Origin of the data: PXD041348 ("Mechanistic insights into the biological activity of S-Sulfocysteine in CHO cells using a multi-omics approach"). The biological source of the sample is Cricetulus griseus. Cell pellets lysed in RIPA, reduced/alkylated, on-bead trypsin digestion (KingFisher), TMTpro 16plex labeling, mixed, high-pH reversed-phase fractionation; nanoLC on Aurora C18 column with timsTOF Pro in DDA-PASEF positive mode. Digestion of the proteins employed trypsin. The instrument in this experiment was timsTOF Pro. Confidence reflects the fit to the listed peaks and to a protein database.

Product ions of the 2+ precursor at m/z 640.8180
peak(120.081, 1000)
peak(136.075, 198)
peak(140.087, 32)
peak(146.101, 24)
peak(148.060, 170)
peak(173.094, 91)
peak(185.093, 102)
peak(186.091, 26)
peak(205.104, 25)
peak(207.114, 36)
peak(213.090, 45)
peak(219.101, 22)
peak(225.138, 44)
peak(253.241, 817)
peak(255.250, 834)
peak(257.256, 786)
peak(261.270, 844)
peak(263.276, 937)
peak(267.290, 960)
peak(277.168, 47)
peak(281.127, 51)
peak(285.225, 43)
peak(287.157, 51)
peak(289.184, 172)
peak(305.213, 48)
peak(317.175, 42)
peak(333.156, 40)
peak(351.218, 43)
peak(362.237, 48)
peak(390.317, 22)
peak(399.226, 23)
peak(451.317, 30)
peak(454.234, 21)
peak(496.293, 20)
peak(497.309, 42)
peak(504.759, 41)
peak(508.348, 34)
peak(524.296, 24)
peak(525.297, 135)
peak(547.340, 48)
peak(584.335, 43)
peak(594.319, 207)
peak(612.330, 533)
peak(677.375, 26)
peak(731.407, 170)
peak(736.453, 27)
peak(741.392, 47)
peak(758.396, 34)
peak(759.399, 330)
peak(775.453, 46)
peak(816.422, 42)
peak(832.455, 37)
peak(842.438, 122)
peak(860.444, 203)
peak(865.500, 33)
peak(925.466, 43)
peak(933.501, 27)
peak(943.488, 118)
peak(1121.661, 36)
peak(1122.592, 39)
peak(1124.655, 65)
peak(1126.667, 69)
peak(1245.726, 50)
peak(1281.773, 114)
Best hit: [+304.2071]-GYSFTTTAE (very strong, 99%)
Modified residues: a TMTpro tag on the N-terminus | Chemical formula: C51[13C]7H86N10[15N]2O20 | Monoisotopic mass: 1279.6257 Da | Precursor error: -3.3 ppm | Intensity explained: 33% | Observed mass: 1279.621 Da | Specificity: one end was not made by the enzyme | Residues the ladder does not order: none
Fragment ions: 120.081 = imm. F, 136.075 = imm. Y, 148.060 = y1, 219.101 = y2, 305.213 = whole tag, 362.237 = b1, 497.309 = a2, 525.297 = b2, 584.335 = a3, 594.319 = b3-H2O, 612.330 = b3, 731.407 = a4, 741.392 = b4-H2O, 759.399 = b4, 832.455 = a5, 842.438 = b5-H2O, 860.444 = b5, 943.488 = b6-H2O